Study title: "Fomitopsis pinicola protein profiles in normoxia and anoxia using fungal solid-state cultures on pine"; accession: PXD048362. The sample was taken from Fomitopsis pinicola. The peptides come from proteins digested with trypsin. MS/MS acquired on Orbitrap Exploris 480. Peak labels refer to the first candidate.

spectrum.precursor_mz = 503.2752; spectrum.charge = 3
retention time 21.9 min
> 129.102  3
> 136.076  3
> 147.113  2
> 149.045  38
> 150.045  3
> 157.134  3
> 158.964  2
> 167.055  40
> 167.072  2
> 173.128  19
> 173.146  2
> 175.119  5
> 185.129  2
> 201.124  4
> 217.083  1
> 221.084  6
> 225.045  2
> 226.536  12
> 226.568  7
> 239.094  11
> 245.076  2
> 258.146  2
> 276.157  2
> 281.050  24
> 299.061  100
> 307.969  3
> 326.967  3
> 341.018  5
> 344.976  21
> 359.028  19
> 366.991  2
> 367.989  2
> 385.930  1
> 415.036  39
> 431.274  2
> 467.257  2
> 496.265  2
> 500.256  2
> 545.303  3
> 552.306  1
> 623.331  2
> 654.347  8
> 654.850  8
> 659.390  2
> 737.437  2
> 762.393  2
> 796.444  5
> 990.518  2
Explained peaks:
175.119  y1 +R
431.274  y3 +QK
659.390  y5 +LD
796.444  y6 +H
467.257  y7(2+) +H
990.518  y8 +G
552.306  y9(2+) +I
654.347  y11(2+) +GF
201.124  b2 +SI
258.146  b3 +G
173.128  a2
654.850  y11(2+) 13C
Candidate: SIGFIGHHLDQKR
Assignment confidence: 0.90
Close rivals: -
Molecular formula: C67H106N22O18
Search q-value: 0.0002
Measured neutral mass: 1506.804 Da
Order not shown by the fragments: S1-I2, L9-D10, Q11-K12